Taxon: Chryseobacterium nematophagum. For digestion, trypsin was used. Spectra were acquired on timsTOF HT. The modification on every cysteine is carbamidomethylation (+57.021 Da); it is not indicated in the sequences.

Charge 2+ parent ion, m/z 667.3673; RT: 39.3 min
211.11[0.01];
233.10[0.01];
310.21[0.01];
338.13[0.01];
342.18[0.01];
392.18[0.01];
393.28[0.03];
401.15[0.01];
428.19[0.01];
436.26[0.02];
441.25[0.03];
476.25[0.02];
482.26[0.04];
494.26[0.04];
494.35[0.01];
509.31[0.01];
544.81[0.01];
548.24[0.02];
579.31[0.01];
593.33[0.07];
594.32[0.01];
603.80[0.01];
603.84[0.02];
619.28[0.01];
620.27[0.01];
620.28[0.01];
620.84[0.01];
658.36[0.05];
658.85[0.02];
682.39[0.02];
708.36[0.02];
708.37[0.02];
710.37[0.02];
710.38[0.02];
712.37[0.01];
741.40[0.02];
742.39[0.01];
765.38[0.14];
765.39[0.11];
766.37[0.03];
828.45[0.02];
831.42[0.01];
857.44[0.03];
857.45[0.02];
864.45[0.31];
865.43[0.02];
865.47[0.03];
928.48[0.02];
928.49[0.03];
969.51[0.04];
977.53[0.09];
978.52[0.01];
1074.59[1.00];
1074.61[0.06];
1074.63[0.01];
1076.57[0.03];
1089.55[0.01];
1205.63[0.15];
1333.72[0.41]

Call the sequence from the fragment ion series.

For the precursor at m/z 667.3673 in charge state 2+, the neutral mass is 1332.720 Da.

Series: y; read from: C-terminus; start: water plus a proton (19.018):
y 494.26: +475.24 = a stretch that the mass alone does not identify
y 593.33: +99.07 = V
y 708.36: +115.03 = D
y 765.38: +57.02 = G
y 864.45: +99.07 = V
y 977.53: +113.08 = L/I
y 1074.59: +97.06 = P
y 1205.63: +131.04 = M
MH+ minus the last y ion: 128.10 = K

b ladder from the N-terminus, baseline proton = 1.007:
b 741.40: +740.39 = a stretch that the mass alone does not identify
b 969.51: +228.11 = a gap (could be D + L/I, or E + V, or M + P, in either order)
The gap from the last b ion to the whole peptide (MH+, less water) is 346.21, which corresponds to a stretch that the mass alone does not identify

Given the precursor mass, the b ion at 969.51 and the y ion at 494.26 break bonds that are 129.04 apart: E

From these steps alone: KMPLVGDVE(346.21 Da). L is written for L/I.

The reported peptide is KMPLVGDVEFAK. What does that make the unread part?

346.21: FAK, 346.200 by calculation
Peptide mass: 1332.711 Da (calculated).

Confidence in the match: 99%
Marked peaks: y10+ 1074.59, precursor+ 1333.72, y8+ 864.45, y11+ 1205.63, y7+ 765.38, y9+ 977.53, y5+ 593.33, precursor-H2O++ 658.36, y4+ 494.26, internal PLVGD 482.26, b9+ 969.51, internal MPLV 441.25, y4-H2O+ 476.25, y6+ 708.36, b7+ 741.40, precursor-NH3++ 658.85, internal PLV 310.21, internal MPL 342.18, b11++ 594.32